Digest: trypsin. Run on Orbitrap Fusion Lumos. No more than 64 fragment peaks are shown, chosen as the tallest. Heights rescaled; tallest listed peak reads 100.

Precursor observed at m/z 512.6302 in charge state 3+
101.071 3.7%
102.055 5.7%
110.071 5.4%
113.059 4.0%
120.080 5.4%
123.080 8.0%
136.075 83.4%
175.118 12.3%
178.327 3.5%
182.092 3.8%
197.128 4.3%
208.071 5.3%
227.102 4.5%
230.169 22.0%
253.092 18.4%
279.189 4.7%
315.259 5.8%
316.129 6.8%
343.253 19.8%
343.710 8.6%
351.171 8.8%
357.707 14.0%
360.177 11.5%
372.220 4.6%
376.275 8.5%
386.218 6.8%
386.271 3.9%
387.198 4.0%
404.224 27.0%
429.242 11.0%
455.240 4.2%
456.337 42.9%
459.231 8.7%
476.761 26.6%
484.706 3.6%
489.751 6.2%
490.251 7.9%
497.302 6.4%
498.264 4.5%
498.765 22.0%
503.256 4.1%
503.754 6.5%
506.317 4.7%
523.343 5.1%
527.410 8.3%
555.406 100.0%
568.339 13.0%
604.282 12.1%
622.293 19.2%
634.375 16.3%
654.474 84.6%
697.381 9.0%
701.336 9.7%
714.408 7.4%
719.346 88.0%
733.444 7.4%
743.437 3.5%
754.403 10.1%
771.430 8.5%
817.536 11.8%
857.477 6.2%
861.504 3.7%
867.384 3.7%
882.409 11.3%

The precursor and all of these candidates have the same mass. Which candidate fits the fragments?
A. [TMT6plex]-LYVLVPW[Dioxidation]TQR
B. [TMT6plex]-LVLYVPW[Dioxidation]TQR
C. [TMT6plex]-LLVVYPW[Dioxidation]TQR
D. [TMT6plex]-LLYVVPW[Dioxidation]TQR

C, [TMT6plex]-LLVVYPW[Dioxidation]TQR. For the b and y ions, the match counts are 8 for A, 8 for B, 11 for C and 8 for D.

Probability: 0.90
Fragment assignments: imm. Q (101.071), imm. Y (136.075), y1 (175.118), intact tag (230.169), a1 (315.259), internal-PW[Dioxidation] (316.129), b1 (343.253), y5-H2O++ (351.171), y5++ (360.177), y3-H2O (386.218), y3-NH3 (387.198), y3 (404.224), b2 (456.337), a3 (527.410), b3 (555.406), y4-H2O (604.282), y4 (622.293), b4 (654.474), y5-H2O (701.336), y5 (719.346), b5 (817.536), y6 (882.409)